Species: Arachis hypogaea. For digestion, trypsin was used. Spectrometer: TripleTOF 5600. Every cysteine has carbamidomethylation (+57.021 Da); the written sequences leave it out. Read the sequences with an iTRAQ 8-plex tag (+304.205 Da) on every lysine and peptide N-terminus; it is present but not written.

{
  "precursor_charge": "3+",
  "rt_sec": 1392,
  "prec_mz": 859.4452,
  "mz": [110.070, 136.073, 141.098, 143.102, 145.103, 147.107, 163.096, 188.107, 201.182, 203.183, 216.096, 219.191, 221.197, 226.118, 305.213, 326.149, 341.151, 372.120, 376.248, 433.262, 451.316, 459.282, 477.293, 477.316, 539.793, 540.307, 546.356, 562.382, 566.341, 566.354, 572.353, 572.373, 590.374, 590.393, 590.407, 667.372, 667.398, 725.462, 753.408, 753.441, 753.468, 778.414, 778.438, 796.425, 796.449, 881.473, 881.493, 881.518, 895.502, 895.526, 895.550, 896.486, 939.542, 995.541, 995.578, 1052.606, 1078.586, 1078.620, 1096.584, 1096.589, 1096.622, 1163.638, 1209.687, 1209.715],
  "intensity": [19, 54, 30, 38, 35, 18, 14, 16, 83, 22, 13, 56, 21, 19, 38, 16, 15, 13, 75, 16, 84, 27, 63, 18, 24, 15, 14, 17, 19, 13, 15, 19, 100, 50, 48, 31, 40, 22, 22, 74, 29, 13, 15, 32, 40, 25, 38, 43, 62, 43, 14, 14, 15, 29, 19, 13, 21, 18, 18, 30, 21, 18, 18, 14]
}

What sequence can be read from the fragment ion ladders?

The precursor at m/z 859.4452 with charge 3+ has a neutral mass of 2575.314 Da.

y series, read from the C-terminus, beginning at water plus a proton (19.018):
y1 451.316: +432.298 = K(+304.21)
y2 566.341: +115.025 = D
y3 667.398: +101.057 = T
y4 796.425: +129.027 = E
y5 895.502: +99.077 = V
From: last y ion; to: whole peptide (MH+); difference: 1680.82 = a gap, not read here

b ions: N-terminus first, starting mass one proton (1.007):
b1 376.248: +375.241 = A with the terminal +304.21
b2 477.293: +101.045 = T
b3 590.374: +113.081 = L/I
b4 753.441: +163.067 = Y
b5 881.493: +128.052 = Q
b6 995.541: +114.048 = N
b7 1096.589: +101.048 = T
b8 1209.687: +113.098 = L/I

Joining the ladders at b 1209.687 and y 895.502: 472.14 = a gap, not read here

That gives ATLYQNTL<472.14>VETDK; these steps do not settle the rest. Mass does not tell L from I, so L stands for either.

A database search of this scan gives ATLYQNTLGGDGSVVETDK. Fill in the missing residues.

- GGDGSV: calculated 472.192, observed 472.14
Its calculated mass is 2575.359 Da, and the precursor gives 2575.314.

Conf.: almost certain, 99%
Peaks accounted for:
136.073 → imm(Y)
216.096 → int NT
305.213 → cleaved tag
376.248 → b1
451.316 → y1
459.282 → b2-H2O
477.293 → b2
562.382 → a3
566.341 → y2
572.373 → b3-H2O
590.374 → b3
667.398 → y3
753.441 → b4
778.414 → y4-H2O
796.425 → y4
881.493 → b5
895.502 → y5
995.541 → b6
1078.586 → b7-H2O
1096.589 → b7
1209.687 → b8